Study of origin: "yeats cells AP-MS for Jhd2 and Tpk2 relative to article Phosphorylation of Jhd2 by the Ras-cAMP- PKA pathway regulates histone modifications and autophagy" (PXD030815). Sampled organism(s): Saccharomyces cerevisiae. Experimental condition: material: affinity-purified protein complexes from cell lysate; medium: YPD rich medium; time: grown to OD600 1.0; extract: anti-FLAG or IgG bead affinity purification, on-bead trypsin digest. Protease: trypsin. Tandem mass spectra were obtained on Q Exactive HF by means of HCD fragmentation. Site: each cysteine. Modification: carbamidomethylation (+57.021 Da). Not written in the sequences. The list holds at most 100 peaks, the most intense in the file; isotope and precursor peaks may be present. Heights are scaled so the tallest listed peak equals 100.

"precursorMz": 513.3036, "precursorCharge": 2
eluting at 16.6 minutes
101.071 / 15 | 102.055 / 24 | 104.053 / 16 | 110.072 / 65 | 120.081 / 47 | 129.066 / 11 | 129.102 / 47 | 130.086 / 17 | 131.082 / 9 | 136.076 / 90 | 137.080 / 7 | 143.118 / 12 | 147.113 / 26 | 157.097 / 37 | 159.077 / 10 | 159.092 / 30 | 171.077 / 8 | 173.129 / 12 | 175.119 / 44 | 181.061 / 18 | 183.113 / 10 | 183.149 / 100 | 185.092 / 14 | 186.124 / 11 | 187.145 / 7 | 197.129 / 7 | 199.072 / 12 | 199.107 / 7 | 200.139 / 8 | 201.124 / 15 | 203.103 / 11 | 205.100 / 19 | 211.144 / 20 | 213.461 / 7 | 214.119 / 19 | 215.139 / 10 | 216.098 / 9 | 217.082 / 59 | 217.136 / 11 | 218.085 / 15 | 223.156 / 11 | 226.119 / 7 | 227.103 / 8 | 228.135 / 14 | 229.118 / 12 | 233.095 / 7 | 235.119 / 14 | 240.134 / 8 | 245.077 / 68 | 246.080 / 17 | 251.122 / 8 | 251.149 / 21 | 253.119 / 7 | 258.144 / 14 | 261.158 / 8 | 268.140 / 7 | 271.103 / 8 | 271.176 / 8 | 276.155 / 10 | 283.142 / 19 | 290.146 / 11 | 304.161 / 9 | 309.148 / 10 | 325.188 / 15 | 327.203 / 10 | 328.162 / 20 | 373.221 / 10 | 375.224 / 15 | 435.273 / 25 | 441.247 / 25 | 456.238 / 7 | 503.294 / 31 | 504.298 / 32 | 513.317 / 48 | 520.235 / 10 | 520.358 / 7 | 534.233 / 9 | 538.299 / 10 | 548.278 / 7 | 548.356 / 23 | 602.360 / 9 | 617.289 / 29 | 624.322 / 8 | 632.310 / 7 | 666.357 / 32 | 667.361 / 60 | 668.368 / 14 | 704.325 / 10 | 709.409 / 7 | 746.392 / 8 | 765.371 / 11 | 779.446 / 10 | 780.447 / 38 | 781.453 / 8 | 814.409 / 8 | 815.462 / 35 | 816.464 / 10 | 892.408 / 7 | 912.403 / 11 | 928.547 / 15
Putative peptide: PINVNIVEK
Probability correct: 0.98
Mods: none
Elemental formula: C46H80N12O14
Monoisotopic mass: 1024.5917 Da
Mass error: +0.9 ppm
Share of listed intensity explained: 21%
Bonds covered: 7 of 8
Neutral mass: 1024.593 Da
Residues whose order the peaks leave open: V4-N5
Fragment matches: 147.113 y1, 276.155 y2, 375.224 y3, 815.462 y7, 928.547 y8, 211.144 b2, 325.188 b3, 538.299 b5, 129.102 y1-H2O, 130.086 y1-NH3, 258.144 y2-H2O, 183.149 a2, 504.298 precursor-H2O 2+, 102.055 imm. E, 816.464 y7 M+1